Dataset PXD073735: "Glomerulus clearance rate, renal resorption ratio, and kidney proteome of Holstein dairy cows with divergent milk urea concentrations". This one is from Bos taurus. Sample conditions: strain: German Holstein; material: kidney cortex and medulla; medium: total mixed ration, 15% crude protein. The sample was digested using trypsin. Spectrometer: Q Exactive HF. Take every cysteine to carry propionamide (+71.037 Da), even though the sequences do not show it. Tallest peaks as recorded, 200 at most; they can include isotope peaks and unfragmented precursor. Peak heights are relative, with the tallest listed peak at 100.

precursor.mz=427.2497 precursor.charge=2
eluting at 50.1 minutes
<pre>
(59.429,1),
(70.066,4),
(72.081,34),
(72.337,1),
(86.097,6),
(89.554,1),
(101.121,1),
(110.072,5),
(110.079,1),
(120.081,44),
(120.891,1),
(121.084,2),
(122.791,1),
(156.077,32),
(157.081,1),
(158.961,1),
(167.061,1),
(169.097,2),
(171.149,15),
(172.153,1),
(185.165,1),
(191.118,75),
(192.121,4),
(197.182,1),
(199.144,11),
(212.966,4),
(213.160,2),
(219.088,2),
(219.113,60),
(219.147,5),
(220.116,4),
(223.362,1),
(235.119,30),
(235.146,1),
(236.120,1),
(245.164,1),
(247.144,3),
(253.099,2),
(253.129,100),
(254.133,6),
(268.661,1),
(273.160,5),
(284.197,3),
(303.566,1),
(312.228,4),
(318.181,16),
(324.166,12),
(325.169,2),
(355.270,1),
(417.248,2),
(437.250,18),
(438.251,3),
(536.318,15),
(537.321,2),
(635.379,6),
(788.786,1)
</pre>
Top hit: AFVVLAPH
Posterior probability: 99%
PTMs: none; Monoisotopic mass: 852.4858 Da; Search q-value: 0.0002; Peptide ends: one end was not made by the enzyme
Labelled peaks:
* 156.08 = y1
* 253.13 = y2
* 324.17 = y3
* 437.25 = y4
* 536.32 = y5
* 268.66 = y5²⁺
* 219.11 = b2
* 318.18 = b3
* 417.25 = b4
* 235.12 = y2-H2O
* 191.12 = a2
* 169.10 = int AP
* 171.15 = int VV-CO
* 185.17 = int VL-CO
* 199.14 = int VV
* 213.16 = int VL
* 219.15 = int FV-CO
* 247.14 = int FV
* 284.20 = int VLA
* 312.23 = int VVL
* 70.07 = Imm-P
* 72.08 = Imm-V
* 86.10 = Imm-L/I
* 110.07 = Imm-H
* 120.08 = Imm-F
* 121.08 = Imm-F isotope
* 157.08 = y1 isotope
* 172.15 = int VV-CO isotope
* 192.12 = a2 isotope
* 220.12 = b2 isotope
* 236.12 = y2-H2O isotope
* 254.13 = y2 isotope
* 325.17 = y3 isotope
* 438.25 = y4 isotope
* 537.32 = y5 isotope